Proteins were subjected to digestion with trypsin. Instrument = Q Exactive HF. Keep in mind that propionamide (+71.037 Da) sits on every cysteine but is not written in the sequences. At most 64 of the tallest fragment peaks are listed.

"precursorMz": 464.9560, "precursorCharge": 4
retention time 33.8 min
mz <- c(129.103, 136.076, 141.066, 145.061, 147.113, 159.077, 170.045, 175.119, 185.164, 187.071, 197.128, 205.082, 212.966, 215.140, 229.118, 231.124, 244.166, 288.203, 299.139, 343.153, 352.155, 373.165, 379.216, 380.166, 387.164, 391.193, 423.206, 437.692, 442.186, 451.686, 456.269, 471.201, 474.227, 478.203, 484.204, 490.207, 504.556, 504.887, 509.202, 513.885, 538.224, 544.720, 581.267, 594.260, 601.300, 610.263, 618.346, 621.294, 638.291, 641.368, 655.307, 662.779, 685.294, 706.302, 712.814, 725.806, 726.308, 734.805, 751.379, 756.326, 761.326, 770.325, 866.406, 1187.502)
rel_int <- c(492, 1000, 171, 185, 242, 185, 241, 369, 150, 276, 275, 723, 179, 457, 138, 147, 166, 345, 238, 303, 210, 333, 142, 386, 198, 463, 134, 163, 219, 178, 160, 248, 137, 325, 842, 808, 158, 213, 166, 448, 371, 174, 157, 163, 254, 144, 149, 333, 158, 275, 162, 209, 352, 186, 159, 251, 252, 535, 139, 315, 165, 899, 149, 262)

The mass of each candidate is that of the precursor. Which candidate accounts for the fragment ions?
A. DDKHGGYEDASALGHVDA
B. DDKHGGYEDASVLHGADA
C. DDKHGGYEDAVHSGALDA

Choice C, DDKHGGYEDAVHSGALDA.

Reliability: 0.99
Fragment annotation: 205.082 y2, 581.267 y17(3+), 610.263 b6, 387.164 b7(2+), 451.686 b8(2+), 509.202 b9(2+), 544.720 b10(2+), 1187.502 b11, 594.260 b11(2+), 662.779 b12(2+), 442.186 b12(3+), 706.302 b13(2+), 471.201 b13(3+), 734.805 b14(2+), 490.207 b14(3+), 770.325 b15(2+), 513.885 b15(3+), 187.071 y2-H2O, 751.379 y8-H2O, 478.203 b4-H2O, 725.806 b14-H2O(2+), 726.308 b14-NH3(2+), 761.326 b15-H2O(2+), 145.061 int SG, 229.118 int LD, 136.076 imm. Y